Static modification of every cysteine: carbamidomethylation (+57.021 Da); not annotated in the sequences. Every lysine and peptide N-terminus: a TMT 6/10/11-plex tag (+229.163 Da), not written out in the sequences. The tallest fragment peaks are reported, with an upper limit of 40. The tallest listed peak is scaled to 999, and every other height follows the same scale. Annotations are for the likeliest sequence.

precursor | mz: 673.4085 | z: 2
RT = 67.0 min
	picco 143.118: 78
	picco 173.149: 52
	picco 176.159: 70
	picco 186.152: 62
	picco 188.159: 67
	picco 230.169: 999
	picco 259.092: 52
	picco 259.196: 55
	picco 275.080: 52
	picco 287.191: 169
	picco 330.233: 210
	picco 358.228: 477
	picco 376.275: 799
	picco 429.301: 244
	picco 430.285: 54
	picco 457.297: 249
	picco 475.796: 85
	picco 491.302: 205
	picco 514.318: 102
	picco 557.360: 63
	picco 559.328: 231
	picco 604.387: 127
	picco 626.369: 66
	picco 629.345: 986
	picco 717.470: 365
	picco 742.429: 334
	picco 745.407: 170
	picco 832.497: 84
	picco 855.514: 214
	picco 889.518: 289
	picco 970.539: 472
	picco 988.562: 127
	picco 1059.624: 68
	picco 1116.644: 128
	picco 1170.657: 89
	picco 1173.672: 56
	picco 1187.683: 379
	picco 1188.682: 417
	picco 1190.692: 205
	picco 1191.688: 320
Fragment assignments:
376.275,y1
491.302,y2
604.387,y3
717.470,y4
832.497,y5
889.518,y6
1059.624,y8
287.191,b1
358.228,b2
457.297,b3
514.318,b4
629.345,b5
742.429,b6
855.514,b7
970.539,b8
259.196,a1
330.233,a2
429.301,a3
230.169,tag ion
Best candidate: GAVGDLLDK (0.99)
PTMs: only the fixed ones
Molecular formula: C54[13C]8H106N12[15N]2O18
Share of listed intensity explained: 70%
Protein: Protein Pixie (pix, Q9VSS1)
Position in protein: 190-198
Taxon: Drosophila melanogaster

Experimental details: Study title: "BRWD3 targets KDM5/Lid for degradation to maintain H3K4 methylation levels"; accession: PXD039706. The sample analysed here came from Drosophila melanogaster. Conditions of this sample: material: embryos; time: 18-24 h after egg laying; extract: anti-HA immunoprecipitation; mixed conditions: BRWD3-HA IP and Oregon-R control IP, 3 replicates each. The protein sample was treated with trypsin for digestion. Acquisition: HCD on Orbitrap Fusion.